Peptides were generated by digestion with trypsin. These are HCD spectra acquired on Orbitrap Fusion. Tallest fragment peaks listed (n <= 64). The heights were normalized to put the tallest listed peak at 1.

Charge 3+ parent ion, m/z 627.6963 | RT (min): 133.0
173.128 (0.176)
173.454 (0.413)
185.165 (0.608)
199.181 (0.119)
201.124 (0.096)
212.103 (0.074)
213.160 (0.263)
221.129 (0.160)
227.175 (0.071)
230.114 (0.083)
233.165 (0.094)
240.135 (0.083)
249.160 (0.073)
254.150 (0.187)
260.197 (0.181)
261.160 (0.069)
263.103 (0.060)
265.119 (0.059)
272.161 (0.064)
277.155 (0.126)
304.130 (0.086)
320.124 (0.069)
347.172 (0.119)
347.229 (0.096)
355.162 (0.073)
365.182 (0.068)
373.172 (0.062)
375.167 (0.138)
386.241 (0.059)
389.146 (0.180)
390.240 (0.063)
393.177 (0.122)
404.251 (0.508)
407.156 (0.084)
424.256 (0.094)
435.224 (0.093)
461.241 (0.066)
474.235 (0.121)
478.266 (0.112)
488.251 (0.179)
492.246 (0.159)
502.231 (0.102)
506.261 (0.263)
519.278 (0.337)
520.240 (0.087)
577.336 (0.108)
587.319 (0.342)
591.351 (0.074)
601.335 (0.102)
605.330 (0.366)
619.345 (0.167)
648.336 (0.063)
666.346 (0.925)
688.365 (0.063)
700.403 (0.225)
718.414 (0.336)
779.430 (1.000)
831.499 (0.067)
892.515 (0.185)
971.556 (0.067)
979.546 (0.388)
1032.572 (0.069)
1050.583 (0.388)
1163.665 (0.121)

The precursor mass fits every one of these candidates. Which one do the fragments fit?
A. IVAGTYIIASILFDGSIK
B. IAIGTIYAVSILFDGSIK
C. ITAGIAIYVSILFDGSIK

The answer is A. Matched b and y fragment ions: 14 for A, 8 for B and 8 for C.

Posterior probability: 99%
Labelled peaks: 779.430 y7 | 666.346 y6 | 185.165 a2 | 404.251 y4 | 979.546 y9 | 1050.583 y10 | 605.330 b6 | 587.319 b6-H2O | 519.278 y5 | 718.414 b7 | 213.160 b2 | 700.403 b7-H2O | 254.150 internal-IAS-H2O | 892.515 y8 | 260.197 y2 | 173.128 internal-SI-CO | 277.155 internal-YI | 393.177 internal-AGTY | 1163.665 y11 | 199.181 internal-II-CO | 577.336 a6 | 201.124 internal-SI | 347.229 y3 | 233.165 internal-LF-CO | 424.256 b5-H2O | 435.224 internal-GTYI | 407.156 internal-FDGS | 230.114 internal-AGT | 212.103 internal-AGT-H2O | 249.160 internal-YI-CO | 227.175 internal-II | 320.124 internal-FDG | 261.160 internal-LF | 1032.572 y10-H2O | 831.499 b8 | 971.556 b10-H2O | 272.161 internal-IAS | 648.336 y6-H2O | 390.240 internal-YII | 373.172 internal-DGSI | 263.103 internal-FD | 265.119 internal-TY | 386.241 y4-H2O